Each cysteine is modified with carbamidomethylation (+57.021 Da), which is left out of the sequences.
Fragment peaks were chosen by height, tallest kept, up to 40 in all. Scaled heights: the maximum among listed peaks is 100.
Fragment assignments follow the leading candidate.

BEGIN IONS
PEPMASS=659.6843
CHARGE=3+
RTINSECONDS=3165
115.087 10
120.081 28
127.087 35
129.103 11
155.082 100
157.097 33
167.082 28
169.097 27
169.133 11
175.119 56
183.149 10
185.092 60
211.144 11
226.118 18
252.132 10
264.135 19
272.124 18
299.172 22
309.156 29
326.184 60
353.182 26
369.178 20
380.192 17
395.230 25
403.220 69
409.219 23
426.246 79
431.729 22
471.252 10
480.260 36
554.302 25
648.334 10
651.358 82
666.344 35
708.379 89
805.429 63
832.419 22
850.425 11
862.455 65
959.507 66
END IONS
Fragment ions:
mz,ion
175.119,y1+ +R
426.246,y4+ +PGP
554.302,y6+ +GA
651.358,y7+ +P
326.184,y7++
708.379,y8+ +G
805.429,y9+ +P
403.220,y9++
862.455,y10+ +G
431.729,y10++
959.507,y11+ +P
480.260,y11++
185.092,b2+ +SP
272.124,b3+ +S
369.178,b4+ +P
666.344,b7+ +SPL
850.425,b9+ +PS
409.219,y4-NH3+
167.082,b2-H2O+
648.334,b7-H2O+
832.419,b9-H2O+
157.097,a2+
127.087,PG-CO internal
155.082,PG internal
169.097,PA internal
183.149,PL-CO internal
211.144,PL internal
226.118,APG internal
252.132,PGP internal
309.156,PGPG internal
353.182,PSPA internal
380.192,PGPGA internal
395.230,PSPL internal
Best match: SPSPSPLPSPAPGPGPGAPGPR
Confidence: 0.99
Modified residues: none
Mass error: +9.9 ppm
Intensity explained: 92%
Backbone bonds with an ion: 13 of 21
Protein match: SAM domain-containing protein (A0ABI7Y8K2)
Position in protein: 117-138
Protein's organism: Felis catus
Measured neutral mass: 1976.031 Da
Residues the ladder does not order: S1-P2, S5-L7, P8-S9, P10-A11, G17-A18, P19-P21

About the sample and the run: Organism: Felis catus. Experimental condition: material: brain tissue; health: healthy. Proteolytic enzyme: trypsin. Spectra were recorded on Q Exactive HF using HCD fragmentation.